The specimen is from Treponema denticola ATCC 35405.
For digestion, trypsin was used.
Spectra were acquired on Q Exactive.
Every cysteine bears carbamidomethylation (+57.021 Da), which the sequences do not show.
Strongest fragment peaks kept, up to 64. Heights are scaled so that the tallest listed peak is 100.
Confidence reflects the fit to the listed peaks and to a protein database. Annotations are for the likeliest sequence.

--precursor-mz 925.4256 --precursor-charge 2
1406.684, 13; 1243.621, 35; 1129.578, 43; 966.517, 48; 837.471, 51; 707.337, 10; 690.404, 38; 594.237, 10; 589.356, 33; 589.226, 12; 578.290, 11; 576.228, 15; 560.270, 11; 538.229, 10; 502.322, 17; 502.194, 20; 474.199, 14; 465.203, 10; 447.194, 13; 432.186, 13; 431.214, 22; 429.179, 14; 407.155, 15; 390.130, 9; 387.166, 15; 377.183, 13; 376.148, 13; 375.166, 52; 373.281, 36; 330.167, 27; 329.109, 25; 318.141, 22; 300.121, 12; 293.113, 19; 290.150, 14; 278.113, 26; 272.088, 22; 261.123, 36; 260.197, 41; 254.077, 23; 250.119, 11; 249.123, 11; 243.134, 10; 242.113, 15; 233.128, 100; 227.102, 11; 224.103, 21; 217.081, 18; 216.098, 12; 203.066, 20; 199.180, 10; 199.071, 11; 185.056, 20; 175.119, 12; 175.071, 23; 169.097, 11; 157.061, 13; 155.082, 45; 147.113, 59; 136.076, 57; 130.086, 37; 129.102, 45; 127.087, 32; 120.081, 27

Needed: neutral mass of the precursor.
It comes to 1848.837 Da, via (m/z − 1.00728) × 2.

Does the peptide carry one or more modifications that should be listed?
None to report.

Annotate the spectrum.
233.128 int. PY-CO | 147.113 y(1) | 136.076 imm. Y | 375.166 int. PYN | 837.471 y(7) | 966.517 y(8) | 155.082 int. GP | 129.102 y(1)-H2O | 1129.578 y(9) | 260.197 y(2) | 690.404 y(6) | 130.086 y(1)-NH3 | 261.123 int. PY | 373.281 y(3) | 1243.621 y(10) | 589.356 y(5) | 127.087 int. GP-CO | 330.167 int. SEL | 120.081 imm. F | 278.113 int. YN | 329.109 b(4)-H2O | 175.071 a(2) | 431.214 int. TSEL | 272.088 b(3)-H2O | 224.103 int. SGP-H2O | 185.056 b(2)-H2O | 203.066 b(2) | 293.113 int. YE | 217.081 int. SE | 502.322 y(4) | 242.113 int. SGP | 407.155 int. NYE | 432.186 int. GPYN | 1406.684 y(11) | 589.226 b(6)-H2O | 199.071 int. SE-H2O | 249.123 int. FT | 250.119 int. YN-CO | 243.134 int. EL | 538.229 int. PYNY

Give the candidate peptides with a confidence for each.
DSSGPYNYEFTSELIK
Confidence: 99%

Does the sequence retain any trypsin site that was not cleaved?
No missed sites.

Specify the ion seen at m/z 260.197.
The signal at m/z 260.197 corresponds to y(2), namely the last 2 residues (IK), charge 1+.

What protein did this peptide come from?
Uncharacterized protein (TDE_2439, Q73JP3), residues 281 to 296.